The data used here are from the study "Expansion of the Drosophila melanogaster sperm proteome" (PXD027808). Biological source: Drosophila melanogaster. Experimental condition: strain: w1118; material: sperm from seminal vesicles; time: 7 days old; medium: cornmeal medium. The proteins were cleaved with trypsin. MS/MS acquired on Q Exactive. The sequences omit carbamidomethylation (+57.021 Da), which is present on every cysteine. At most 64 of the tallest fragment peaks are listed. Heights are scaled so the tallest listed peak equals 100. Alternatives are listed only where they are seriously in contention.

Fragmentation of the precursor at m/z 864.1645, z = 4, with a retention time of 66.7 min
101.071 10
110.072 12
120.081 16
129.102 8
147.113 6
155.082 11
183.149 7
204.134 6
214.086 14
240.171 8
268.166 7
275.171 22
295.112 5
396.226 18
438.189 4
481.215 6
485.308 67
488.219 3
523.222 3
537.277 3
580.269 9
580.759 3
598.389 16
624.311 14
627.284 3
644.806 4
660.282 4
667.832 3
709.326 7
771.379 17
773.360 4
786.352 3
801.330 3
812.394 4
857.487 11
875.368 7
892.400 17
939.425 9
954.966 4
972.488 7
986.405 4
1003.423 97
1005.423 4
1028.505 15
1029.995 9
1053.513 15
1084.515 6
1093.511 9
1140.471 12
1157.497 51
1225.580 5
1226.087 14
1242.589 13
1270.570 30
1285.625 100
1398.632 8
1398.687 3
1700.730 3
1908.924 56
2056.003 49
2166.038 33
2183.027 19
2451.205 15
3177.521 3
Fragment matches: 147.113 [y1] | 204.134 [y2] | 275.171 [y3] | 485.308 [y5] | 598.389 [y6] | 972.488 [y10] | 1285.625 [y13] | 1398.687 [y14] | 1908.924 [y19] | 954.966 [y19²⁺] | 2056.003 [y20] | 1028.505 [y20²⁺] | 2451.205 [y24] | 1226.087 [y24²⁺] | 295.112 [b2] | 523.222 [b4] | 660.282 [b5] | 875.368 [b7] | 438.189 [b7²⁺] | 1003.423 [b8] | 1157.497 [b10] | 1270.570 [b11] | 1398.632 [b12] | 773.360 [b13²⁺] | 129.102 [y1-H2O] | 1084.515 [y11-NH3] | 2166.038 [y21-H2O] | 939.425 [b8-CH4SO] | 986.405 [b8-NH3] | 1093.511 [b10-CH4SO] | 1140.471 [b10-NH3] | 627.284 [b11-NH3²⁺] | 1242.589 [a11] | 155.082 [internal PG] | 268.166 [internal PGL] | 396.226 [internal QPGL] | 481.215 [internal HTNQ] | 101.071 [Q immonium] | 110.072 [H immonium] | 120.081 [F immonium]
Sequences that fit:
1. FM(ox)EVHTNQPGLQFSTANHLPSEDGSDIPIAGK 0.99
Mods: oxidation on M2
Calculated mass: 3452.6307 Da
Precursor error: -0.5 ppm
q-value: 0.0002
Source protein: Aldose 1-epimerase (Galml1, Q8MR63)
Taxon: Drosophila melanogaster
Precursor neutral mass: 3452.629 Da